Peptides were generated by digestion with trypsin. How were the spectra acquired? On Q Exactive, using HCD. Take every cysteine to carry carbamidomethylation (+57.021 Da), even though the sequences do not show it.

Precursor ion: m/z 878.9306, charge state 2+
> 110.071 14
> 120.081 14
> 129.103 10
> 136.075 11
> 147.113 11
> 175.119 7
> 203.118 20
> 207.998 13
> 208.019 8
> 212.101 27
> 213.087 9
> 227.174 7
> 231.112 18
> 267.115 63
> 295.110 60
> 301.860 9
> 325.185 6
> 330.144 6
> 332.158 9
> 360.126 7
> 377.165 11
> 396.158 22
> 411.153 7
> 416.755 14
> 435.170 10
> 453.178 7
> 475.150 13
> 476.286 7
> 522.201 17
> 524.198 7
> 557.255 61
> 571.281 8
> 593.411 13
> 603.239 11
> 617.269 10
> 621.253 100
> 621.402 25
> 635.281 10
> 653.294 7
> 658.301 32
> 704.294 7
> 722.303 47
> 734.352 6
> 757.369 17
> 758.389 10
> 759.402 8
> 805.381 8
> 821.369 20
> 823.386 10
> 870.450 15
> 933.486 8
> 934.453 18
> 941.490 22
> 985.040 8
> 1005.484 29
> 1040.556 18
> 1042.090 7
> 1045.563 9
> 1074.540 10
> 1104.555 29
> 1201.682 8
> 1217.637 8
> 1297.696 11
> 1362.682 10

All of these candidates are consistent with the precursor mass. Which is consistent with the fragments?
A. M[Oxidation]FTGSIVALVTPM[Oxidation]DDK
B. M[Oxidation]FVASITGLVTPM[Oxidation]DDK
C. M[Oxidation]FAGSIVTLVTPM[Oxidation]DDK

A
b and y ions matched in the spectrum: 14 for A, 9 for B and 9 for C.

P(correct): 0.99
Annotated peaks:
* 621.253 = y5
* 267.115 = a2
* 557.255 = y5-CH4SO
* 295.110 = b2
* 722.303 = y6
* 658.301 = y6-CH4SO
* 1104.555 = y10
* 1005.484 = y9
* 941.490 = y9-CH4SO
* 396.158 = b3
* 821.369 = y7
* 1040.556 = y10-CH4SO
* 231.112 = b2-CH4SO
* 934.453 = y8
* 522.201 = b5-H2O
* 757.369 = y7-CH4SO
* 870.450 = y8-CH4SO
* 120.081 = imm F
* 475.150 = int PM[Oxidation]DD
* 147.113 = y1
* 377.165 = y3
* 1297.696 = y13-CH4SO
* 603.239 = y5-H2O
* 129.103 = y1-H2O
* 435.170 = b4-H2O
* 1362.682 = b13-H2O
* 635.281 = b6-H2O
* 332.158 = b3-CH4SO
* 759.402 = b8-CH4SO
* 805.381 = b8-H2O
* 1217.637 = y11
* 653.294 = b6
* 453.178 = b4
* 524.198 = y4
* 704.294 = y6-H2O
* 734.352 = b7-H2O